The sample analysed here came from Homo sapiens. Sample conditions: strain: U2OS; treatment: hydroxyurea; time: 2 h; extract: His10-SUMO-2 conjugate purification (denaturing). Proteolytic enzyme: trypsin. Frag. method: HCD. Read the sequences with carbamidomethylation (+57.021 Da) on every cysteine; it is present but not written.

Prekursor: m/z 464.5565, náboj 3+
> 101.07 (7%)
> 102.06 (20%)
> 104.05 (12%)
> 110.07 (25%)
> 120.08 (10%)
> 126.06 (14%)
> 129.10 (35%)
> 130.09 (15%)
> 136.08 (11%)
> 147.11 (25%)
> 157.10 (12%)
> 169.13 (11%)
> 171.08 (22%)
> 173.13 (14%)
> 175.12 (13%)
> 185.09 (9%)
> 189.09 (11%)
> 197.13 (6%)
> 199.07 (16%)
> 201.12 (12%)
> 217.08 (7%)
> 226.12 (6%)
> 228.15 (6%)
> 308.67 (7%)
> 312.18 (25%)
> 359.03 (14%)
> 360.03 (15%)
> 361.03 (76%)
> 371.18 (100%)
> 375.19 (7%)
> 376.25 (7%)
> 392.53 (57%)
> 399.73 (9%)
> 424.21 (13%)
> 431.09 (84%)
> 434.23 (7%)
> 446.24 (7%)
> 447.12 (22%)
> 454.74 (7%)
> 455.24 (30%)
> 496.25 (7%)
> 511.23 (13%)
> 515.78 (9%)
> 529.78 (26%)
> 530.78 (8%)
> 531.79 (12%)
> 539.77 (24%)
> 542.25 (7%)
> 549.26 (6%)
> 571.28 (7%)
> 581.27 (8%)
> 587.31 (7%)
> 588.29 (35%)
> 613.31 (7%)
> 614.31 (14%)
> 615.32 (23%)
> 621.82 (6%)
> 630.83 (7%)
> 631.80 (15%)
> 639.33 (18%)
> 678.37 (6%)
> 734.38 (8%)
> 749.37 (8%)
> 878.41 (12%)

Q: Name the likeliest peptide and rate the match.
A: ESPSLEDEETKK 99%

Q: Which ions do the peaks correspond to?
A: 102.06 a1 | 129.10 y1-18 | 130.09 y1-17 | 147.11 y1 | 189.09 a2 | 199.07 b2-18 | 217.08 b2 | 308.67 y5-18^2+ | 375.19 y6^2+ | 376.25 y3 | 392.53 y10^3+ | 496.25 y8^2+ | 539.77 y9^2+ | 588.29 y10^2+ | 749.37 y6 | 878.41 y7